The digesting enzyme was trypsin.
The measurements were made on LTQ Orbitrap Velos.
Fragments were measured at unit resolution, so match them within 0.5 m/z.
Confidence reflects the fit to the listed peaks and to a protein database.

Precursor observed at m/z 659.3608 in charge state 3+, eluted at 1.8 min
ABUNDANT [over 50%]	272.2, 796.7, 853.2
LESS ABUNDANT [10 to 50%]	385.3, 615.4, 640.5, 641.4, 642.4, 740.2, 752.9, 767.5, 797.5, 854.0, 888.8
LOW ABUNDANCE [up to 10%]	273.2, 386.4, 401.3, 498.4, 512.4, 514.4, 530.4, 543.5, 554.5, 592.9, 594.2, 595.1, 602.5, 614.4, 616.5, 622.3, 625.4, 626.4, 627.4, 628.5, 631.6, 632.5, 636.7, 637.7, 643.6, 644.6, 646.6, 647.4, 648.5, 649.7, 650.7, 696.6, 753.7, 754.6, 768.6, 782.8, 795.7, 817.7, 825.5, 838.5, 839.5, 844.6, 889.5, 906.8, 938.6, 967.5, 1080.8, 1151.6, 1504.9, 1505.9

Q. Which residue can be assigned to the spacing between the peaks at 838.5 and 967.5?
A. Gap: 129.0 | Match: glutamate (E) | Residue mass: 129.0

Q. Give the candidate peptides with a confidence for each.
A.
- AEPDVAALAELAAQQLLPR (prob. 0.99)

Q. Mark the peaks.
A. 272.2 [y2]; 385.3 [y3]; 386.4 [y3 13C]; 498.4 [y4]; 512.4 [b5]; 740.2 [b15++]; 754.6 [y6]; 767.5 [b8]; 768.6 [b8 13C]; 782.8 [y15++]; 796.7 [b16++]; 825.5 [y7]; 838.5 [b9]; 839.5 [b9 13C]; 853.2 [b17++]; 888.8 [y17++]; 967.5 [b10]; 1080.8 [b11]; 1151.6 [b12]

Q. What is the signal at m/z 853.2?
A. The peak at m/z 853.2 belongs to b17++, i.e. the first 17 residues (AEPDVAALAELAAQQLL), charge 2+.